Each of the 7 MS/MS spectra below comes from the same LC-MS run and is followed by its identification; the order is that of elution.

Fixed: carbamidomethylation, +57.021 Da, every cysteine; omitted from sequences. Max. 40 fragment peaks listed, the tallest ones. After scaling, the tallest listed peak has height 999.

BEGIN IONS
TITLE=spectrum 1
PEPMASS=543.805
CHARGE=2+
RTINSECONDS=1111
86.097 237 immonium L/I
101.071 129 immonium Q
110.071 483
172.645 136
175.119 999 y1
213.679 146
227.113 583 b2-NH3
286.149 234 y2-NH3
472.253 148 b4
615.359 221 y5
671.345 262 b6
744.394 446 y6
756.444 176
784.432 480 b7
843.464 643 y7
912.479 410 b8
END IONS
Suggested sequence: SRVEQAIQR (99%)

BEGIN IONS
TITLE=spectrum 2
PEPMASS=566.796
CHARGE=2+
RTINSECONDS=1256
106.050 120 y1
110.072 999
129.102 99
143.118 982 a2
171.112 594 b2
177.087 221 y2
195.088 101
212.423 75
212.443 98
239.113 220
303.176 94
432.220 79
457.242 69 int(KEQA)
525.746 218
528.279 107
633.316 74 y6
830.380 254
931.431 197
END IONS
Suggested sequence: AVESIKEQAAS (90%)

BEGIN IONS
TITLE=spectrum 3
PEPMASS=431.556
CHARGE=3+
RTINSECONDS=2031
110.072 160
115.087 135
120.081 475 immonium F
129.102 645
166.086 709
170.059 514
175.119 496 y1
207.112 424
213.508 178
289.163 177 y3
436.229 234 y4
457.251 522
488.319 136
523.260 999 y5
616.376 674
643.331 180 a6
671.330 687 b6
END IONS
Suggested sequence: MRPTQGVSFGGR (90%)

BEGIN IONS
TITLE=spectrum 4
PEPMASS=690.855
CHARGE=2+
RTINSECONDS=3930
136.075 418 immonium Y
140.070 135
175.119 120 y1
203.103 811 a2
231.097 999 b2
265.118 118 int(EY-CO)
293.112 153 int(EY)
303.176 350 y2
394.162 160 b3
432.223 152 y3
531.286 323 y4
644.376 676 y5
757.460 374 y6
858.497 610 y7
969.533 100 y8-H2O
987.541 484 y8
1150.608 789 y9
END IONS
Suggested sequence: TEYETILVEQR (99%)

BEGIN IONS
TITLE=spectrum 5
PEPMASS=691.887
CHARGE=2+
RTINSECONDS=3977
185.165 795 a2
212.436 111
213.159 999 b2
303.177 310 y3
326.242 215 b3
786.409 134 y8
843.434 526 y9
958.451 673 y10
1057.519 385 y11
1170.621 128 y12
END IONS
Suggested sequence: IVLVDGPVTADGAR (90%)

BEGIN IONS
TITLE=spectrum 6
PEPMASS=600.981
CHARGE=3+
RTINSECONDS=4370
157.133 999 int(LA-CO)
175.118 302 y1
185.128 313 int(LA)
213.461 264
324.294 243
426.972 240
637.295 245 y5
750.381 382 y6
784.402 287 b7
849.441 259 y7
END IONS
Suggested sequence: VLDREGNPAVLADFER (90%)

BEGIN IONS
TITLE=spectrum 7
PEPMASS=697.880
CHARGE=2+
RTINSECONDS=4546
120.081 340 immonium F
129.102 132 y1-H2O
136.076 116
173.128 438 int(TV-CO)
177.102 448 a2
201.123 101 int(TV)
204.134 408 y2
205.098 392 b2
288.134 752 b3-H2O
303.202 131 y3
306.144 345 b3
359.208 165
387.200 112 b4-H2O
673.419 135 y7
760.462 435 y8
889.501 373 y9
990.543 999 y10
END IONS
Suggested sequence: GFTVTESGITVVGK (99%)

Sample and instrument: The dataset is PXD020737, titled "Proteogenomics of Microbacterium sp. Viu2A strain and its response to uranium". The sample comes from Microbacterium sp. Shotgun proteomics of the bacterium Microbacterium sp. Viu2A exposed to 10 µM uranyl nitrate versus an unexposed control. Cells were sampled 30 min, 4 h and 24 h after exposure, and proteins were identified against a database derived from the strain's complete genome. The sample: strain: Viu2A. The protease used was trypsin. Mass spectrometer used: Q Exactive HF.